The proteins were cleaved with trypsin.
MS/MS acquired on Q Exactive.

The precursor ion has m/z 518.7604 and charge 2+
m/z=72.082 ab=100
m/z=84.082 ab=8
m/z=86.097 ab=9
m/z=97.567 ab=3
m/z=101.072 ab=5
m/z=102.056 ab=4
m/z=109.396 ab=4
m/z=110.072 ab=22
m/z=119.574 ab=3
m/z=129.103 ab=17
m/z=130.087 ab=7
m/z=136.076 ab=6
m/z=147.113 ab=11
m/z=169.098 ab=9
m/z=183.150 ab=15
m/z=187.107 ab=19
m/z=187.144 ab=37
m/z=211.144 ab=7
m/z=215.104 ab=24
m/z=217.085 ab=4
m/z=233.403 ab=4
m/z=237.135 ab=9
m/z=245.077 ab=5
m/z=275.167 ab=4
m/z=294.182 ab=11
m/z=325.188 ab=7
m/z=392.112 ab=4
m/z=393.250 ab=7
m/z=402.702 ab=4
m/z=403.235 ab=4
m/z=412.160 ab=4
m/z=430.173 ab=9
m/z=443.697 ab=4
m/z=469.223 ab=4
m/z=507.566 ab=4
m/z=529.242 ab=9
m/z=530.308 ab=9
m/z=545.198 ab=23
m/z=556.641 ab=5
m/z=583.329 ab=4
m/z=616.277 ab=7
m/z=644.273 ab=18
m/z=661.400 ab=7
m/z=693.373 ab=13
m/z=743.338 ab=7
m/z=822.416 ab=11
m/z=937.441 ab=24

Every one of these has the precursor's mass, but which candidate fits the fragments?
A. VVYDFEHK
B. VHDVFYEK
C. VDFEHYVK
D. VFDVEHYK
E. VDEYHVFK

Answer: E

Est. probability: 0.99
Annotated peaks: y1 +K = 147.113, y2 +F = 294.182, y3 +V = 393.250, y4 +H = 530.308, y5 +Y = 693.373, y6 +E = 822.416, y7 +D = 937.441, y7++ = 469.223, b2 +VD = 215.104, b5 +EYH = 644.273, b6 +V = 743.338, y1-H2O = 129.103, y1-NH3 = 130.087, y6-H2O++ = 402.702, a2 = 187.107, a5 = 616.277, internal DE-CO = 217.085, internal HV = 237.135, internal DE = 245.077, internal EYH-H2O = 412.160, internal EYH = 430.173, internal EYHV = 529.242, internal DEYH = 545.198, V immonium = 72.082, K-NH3 immonium = 84.082, E immonium = 102.056, H immonium = 110.072, Y immonium = 136.076